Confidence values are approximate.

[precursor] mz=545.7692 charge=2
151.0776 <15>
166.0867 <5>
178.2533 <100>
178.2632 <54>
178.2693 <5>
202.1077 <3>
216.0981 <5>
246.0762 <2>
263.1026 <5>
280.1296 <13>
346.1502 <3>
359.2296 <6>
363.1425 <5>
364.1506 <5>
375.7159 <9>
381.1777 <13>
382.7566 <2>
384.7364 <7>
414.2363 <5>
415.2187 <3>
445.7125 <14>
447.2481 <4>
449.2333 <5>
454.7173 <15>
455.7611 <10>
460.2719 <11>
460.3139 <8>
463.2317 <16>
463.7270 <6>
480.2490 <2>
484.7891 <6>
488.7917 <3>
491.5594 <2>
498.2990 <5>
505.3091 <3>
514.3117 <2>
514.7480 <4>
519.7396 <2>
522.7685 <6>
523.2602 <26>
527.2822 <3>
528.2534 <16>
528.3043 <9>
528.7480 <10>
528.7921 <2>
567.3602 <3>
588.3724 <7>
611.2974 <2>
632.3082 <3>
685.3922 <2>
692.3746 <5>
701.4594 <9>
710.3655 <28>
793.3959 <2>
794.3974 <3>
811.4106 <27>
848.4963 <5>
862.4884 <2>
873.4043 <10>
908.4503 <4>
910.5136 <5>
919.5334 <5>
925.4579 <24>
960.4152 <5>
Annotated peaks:
166.0867	y1+
280.1296	y2+
381.1777	y3+
480.2490	y4+
611.2974	b5+
710.3655	b6+
811.4106	b7+
925.4579	b8+
463.2317	b8++
263.1026	y2-NH3+
364.1506	y3-NH3+
793.3959	b7-H2O+
454.7173	b8-NH3++
414.2363	int VNVT
Call: YPHVNVTNF (99%)
Modified residues: none | Molecular formula: C51H71N13O14 | Theoretical neutral mass: 1089.5243 Da | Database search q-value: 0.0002 | Protein: Spectrin beta chain, erythrocytic (SPTB, P11277) | Species: Homo sapiens | Observed mass: 1089.524 Da | Residues whose order the peaks leave open: Y1-N5
Probably mixed in: ATAM(+15.99)LQSLLK, charge 2, m/z 546.31; its peaks: y4+ 460.3139, y5+ 588.3724, b6+ 632.3082, y6+ 701.4594, y7+ 848.4963, y8+ 919.5334

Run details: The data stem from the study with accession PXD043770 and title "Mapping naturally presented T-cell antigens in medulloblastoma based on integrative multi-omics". The sample was taken from Homo sapiens. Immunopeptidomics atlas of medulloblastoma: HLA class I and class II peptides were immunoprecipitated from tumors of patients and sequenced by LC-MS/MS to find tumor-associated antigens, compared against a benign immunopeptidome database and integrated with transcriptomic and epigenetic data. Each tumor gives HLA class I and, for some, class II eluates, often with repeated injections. Experimental condition: material: brain tumor tissue; clinical group: medulloblastoma; extract: HLA class I immunoprecipitation (W6/32). Prep note: protease digestion skipped. Peptides were fragmented with CID and the spectra were recorded on Orbitrap Fusion Lumos.